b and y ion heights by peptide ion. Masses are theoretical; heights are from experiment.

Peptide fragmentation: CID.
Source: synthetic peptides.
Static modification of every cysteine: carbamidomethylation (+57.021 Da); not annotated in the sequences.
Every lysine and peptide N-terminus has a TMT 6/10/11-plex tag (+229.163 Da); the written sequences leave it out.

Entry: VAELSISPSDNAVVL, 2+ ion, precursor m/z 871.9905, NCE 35
329.239   2 (b1)
400.276   2 (b2)
529.318   7 (b3)
642.402   24 (b4)
729.434   5 (b5)
814.430   26 (y8)
842.518   100 (b6)
901.463   55 (y9)
929.551   60 (b7)
1101.579   5 (y11)
1228.662   2 (b10)
1413.742   7 (b12)
1414.742   5 (y14)
1512.811   10 (b13)

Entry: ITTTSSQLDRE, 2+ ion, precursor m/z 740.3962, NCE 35
304.162   100 (y2)
343.254   67 (b1)
419.188   7 (y3)
444.302   26 (b2)
518.749   4 (y9(2+))
532.273   26 (y4)
545.350   26 (b3)
646.397   41 (b4)
660.331   11 (y5)
733.429   44 (b5)
747.363   4 (y6)
820.461   19 (b6)
834.395   22 (y7)
935.443   22 (y8)
948.520   30 (b7)
1036.491   19 (y9)
1061.604   11 (b8)
1137.538   52 (y10)
1176.631   44 (b9)

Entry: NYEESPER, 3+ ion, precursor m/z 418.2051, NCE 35
175.119   15 (y1)
201.111   10 (y3(2+))
244.627   6 (y4(2+))
304.162   3 (y2)
309.148   1 (y5(2+))
344.213   3 (b1)
373.669   47 (y6(2+))
401.214   81 (y3)
455.201   3 (y7(2+))
488.246   100 (y4)
507.276   82 (b2)
617.289   76 (y5)
636.319   7 (b3)
746.332   24 (y6)

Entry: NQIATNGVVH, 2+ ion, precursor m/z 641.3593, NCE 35
255.145   21 (y2)
344.213   3 (b1)
354.214   1 (y3)
411.235   4 (y4)
469.756   1 (y9(2+))
472.272   7 (b2)
525.278   4 (y5)
585.356   15 (b3)
626.326   9 (y6)
656.393   15 (b4)
697.363   5 (y7)
757.441   9 (b5)
810.447   3 (y8)
871.484   8 (b6)
928.505   24 (b7)
938.505   2 (y9)
1027.573   72 (b8)
1126.642   100 (b9)

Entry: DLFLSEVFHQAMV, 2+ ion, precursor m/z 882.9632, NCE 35
345.197   1 (b1)
458.281   2 (b2)
585.281   5 (y5)
605.350   4 (b3)
659.356   15 (b9(2+))
718.434   4 (b4)
723.385   59 (b10(2+))
732.350   5 (y6)
758.904   100 (b11(2+))
805.466   3 (b5)
824.424   53 (b12(2+))
831.418   3 (y7)
934.508   8 (b6)
1033.577   15 (b7)
1047.493   2 (y9)
1160.577   1 (y10)
1180.645   18 (b8)
1307.645   1 (y11)
1317.704   6 (b9)
1420.729   1 (y12)